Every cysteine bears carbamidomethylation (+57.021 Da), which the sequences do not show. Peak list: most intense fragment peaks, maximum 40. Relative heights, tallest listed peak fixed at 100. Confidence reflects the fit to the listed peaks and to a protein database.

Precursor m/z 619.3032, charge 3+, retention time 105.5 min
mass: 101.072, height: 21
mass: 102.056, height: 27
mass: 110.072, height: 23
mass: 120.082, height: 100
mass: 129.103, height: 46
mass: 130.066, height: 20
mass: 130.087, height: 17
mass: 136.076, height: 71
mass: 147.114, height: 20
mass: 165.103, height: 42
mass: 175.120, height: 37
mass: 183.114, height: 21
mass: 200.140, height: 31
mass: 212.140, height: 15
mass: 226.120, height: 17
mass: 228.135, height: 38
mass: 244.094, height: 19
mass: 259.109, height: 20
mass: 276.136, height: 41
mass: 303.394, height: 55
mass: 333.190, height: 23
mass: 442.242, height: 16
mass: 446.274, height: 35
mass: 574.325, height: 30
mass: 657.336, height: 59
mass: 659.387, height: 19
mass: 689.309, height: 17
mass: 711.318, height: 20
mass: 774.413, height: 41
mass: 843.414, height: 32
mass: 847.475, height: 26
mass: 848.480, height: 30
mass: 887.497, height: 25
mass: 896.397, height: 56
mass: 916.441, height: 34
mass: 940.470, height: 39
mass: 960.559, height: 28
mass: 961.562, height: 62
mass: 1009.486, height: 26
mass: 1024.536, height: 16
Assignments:
m/z 136.076: immonium Y
m/z 657.336: y6
m/z 129.103: y1-H2O
m/z 940.470: y8
m/z 916.441: b8
m/z 843.414: y7
m/z 110.072: immonium H
m/z 101.072: immonium Q
m/z 147.114: y1
m/z 689.309: internal PQGWGY
m/z 130.087: y1-NH3
m/z 442.242: y4
Proposed peptides:
1. IPQGWGYNPWSQTGHK 90%
Share of listed intensity explained: 30% | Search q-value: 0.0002 | Protein: HL04814p (slf, Q8SZK9) | Protein positions: 151-166 | Taxon: Drosophila melanogaster | Neutral mass: 1854.888 Da

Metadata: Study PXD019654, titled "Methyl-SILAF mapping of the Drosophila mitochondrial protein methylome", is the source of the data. The origin of the sample is Drosophila melanogaster. Enzyme: trypsin. Tandem mass spectra were obtained by HCD.